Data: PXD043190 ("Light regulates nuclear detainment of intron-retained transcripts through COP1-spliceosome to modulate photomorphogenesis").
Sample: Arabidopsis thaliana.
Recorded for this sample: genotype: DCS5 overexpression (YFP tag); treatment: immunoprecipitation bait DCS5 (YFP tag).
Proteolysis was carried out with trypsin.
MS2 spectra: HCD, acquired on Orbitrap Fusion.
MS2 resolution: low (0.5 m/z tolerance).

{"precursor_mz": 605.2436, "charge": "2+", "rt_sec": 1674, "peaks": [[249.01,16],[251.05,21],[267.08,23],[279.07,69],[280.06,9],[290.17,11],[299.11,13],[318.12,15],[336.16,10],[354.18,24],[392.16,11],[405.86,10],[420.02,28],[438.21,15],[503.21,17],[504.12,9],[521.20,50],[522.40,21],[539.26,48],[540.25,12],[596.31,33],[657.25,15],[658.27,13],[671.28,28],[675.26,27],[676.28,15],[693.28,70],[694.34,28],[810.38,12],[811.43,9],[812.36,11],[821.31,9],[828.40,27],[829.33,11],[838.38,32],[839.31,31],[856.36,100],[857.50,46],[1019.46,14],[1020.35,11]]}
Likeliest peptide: EHGNTPGYYDG - almost certain
Chemical formula: C52H68N14O20 | Theoretical neutral mass: 1208.4734 Da | Matched intensity: 61% | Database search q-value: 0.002 | Termini: one end was not made by the enzyme
Identified fragments: 267.08 (b2), 336.16 (y3-18), 354.18 (y3), 438.21 (b4), 521.20 (b5-18), 539.26 (b5), 540.25 (b5 iso1), 596.31 (p-18(2+)), 671.28 (y6), 675.26 (b7-18), 693.28 (b7), 694.34 (b7 iso1), 828.40 (a8), 838.38 (b8-18), 856.36 (b8), 857.50 (b8 iso1), 1019.46 (b9), 1020.35 (b9 iso1)